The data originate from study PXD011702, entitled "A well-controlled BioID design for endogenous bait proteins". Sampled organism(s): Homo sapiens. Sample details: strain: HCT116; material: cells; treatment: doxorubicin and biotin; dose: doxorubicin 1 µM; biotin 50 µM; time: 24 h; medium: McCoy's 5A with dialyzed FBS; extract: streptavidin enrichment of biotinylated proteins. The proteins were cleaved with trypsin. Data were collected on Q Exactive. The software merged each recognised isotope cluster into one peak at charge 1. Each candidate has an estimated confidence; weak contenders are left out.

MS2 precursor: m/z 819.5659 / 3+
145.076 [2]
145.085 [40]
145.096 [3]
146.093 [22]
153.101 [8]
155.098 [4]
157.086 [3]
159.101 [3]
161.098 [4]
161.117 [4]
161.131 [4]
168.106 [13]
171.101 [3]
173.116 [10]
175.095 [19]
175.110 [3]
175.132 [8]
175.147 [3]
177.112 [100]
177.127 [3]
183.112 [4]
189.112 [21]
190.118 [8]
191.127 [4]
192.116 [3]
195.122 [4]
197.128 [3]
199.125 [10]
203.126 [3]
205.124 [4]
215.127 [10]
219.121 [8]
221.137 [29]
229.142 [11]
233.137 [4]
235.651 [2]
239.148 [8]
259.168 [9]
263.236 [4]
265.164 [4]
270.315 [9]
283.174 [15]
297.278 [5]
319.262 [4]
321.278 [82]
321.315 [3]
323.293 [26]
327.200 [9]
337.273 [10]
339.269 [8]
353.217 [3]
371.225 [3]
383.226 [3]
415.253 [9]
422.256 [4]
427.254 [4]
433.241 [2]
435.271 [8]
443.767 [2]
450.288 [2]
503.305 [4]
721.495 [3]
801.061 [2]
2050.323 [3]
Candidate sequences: unassigned
Neutral mass: 2455.676 Da